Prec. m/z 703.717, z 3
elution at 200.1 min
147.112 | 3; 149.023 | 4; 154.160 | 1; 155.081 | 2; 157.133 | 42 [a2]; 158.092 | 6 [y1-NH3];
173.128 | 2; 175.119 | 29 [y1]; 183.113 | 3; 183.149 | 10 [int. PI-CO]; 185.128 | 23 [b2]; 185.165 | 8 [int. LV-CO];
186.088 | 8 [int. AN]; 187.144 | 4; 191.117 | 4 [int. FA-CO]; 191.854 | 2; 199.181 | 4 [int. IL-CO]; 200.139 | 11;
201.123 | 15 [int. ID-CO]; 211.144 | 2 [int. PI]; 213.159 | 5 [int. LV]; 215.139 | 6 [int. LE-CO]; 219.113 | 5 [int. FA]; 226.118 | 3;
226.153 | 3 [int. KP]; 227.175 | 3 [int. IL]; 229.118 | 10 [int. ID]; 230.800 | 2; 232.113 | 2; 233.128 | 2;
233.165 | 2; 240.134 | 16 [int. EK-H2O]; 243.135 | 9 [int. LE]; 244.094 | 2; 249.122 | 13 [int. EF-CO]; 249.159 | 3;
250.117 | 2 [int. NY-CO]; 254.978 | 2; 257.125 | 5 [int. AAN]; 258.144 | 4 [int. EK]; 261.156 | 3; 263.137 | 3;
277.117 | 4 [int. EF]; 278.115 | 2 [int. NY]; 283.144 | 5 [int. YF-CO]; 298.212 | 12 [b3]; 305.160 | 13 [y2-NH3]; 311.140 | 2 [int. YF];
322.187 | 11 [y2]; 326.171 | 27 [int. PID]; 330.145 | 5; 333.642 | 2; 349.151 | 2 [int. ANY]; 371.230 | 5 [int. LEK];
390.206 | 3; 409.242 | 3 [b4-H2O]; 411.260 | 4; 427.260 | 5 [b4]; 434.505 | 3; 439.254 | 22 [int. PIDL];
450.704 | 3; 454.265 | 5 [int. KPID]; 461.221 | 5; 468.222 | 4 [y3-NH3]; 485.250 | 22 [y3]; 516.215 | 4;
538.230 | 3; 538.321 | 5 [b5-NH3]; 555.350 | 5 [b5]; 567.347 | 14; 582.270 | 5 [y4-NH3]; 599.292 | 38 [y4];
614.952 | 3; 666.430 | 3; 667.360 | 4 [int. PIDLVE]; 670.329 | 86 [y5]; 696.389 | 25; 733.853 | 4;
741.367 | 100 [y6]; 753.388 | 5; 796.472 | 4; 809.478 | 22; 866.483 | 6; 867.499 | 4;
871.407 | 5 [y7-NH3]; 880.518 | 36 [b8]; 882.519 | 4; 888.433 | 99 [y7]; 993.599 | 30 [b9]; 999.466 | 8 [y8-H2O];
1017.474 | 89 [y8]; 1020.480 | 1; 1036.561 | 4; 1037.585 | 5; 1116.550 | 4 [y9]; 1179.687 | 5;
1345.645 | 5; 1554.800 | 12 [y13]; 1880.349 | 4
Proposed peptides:
* AILEKPIDLVEFAANYFR: secure
Chemical formula: C100H153N23O27
Calculated monoisotopic mass: 2108.1306 Da
Share of listed intensity explained: 82%
Backbone bonds with an ion: 14 of 17
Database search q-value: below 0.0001
Species: Schistosoma mansoni
Precursor neutral mass: 2108.129 Da
Residues whose order the peaks leave open: A1-I2, P6-D8

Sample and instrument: The sample analysed here came from Schistosoma mansoni. Sample conditions: material: male head; time: adult, 45 days after mouse infection; sex: male. Proteins were subjected to digestion with trypsin.